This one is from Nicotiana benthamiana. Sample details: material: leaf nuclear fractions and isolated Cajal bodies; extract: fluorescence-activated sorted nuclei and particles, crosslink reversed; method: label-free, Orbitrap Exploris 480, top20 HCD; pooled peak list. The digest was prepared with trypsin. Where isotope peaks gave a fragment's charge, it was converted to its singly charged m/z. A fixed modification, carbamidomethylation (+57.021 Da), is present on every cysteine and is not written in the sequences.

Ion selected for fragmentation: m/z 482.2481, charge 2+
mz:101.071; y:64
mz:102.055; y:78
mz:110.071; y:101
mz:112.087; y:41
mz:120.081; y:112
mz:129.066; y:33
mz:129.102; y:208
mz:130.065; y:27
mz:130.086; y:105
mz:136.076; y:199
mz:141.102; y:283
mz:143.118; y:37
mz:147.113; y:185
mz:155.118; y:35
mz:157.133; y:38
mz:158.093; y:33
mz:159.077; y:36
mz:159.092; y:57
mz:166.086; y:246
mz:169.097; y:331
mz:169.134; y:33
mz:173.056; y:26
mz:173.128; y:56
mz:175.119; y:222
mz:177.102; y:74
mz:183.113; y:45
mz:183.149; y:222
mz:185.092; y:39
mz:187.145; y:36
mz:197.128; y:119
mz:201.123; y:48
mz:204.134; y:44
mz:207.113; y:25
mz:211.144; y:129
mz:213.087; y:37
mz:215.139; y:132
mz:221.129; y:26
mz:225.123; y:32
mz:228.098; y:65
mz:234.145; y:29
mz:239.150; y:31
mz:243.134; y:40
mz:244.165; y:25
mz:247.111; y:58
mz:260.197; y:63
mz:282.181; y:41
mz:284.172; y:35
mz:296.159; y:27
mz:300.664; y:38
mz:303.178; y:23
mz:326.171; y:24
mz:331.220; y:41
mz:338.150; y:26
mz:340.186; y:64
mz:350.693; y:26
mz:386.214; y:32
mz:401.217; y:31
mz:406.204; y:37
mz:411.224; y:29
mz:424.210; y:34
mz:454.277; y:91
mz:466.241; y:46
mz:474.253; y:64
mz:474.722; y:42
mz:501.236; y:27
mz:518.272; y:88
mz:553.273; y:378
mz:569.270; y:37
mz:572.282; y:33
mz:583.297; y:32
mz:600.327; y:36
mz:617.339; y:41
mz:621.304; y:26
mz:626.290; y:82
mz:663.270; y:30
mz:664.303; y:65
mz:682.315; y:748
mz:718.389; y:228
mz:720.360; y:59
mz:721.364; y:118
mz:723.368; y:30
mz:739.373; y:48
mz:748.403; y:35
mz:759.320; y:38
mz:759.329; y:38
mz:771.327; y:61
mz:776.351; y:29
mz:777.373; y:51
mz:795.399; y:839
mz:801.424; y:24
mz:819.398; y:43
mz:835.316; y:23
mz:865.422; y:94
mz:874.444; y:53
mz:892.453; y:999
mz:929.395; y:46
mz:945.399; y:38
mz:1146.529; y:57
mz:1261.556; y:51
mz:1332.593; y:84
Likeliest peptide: APLESYQR [very strong]
Modified residues: none | Formula: C42H66N12O14 | Backbone bonds with an ion: 7 of 7 | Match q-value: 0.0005 | Measured neutral mass: 962.482 Da
Peak assignments: 101.071 is Q immonium, 102.055 is E immonium, 112.087 is R-NH3 immonium, 136.076 is Y immonium, 141.102 is a2, 158.093 is y1-NH3, 169.097 is b2, 175.119 is y1, 183.149 is PL-CO internal, 211.144 is PL internal, 215.139 is LE-CO internal, 225.123 is LE-H2O internal, 243.134 is LE internal, 282.181 is b3, 303.178 is y2, 340.186 is PLE internal, 411.224 is b4, 466.241 is y3, 553.273 is y4, 664.303 is y5-H2O, 682.315 is y5, 795.399 is y6, 874.444 is y7-H2O, 892.453 is y7